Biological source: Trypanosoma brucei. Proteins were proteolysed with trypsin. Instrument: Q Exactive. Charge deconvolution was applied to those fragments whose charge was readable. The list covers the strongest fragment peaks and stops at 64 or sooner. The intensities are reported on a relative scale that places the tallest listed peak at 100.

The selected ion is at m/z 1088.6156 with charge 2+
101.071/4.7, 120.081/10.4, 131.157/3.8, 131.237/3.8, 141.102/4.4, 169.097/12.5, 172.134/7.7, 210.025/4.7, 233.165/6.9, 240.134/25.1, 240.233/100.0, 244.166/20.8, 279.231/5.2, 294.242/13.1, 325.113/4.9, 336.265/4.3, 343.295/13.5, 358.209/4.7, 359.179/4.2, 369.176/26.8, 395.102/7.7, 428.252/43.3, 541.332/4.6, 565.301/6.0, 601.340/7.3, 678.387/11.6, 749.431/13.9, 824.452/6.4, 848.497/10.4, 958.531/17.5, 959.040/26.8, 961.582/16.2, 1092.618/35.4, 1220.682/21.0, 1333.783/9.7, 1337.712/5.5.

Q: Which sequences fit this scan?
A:
  FLPAAETLLQMIVAHLPSPK (near certain)

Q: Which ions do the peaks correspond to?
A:
- 428.252: y4
- 1092.618: y10
- 369.176: internal PAAE
- 959.040: y18^2+ 13C
- 240.134: internal PAA
- 1220.682: y11
- 244.166: y2
- 958.531: y18^2+
- 961.582: y9
- 749.431: y7
- 169.097: internal PA
- 678.387: y6
- 120.081: imm F
- 848.497: y8
- 1333.783: y12
- 233.165: a2
- 358.209: b3
- 101.071: imm Q
- 541.332: y5
- 141.102: internal PA-28

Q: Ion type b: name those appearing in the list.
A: b3.

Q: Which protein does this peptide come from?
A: Elongation factor 2 (Tb10.70.2650, Q38BE4), residues 325 to 344.

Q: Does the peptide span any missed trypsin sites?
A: No missed sites.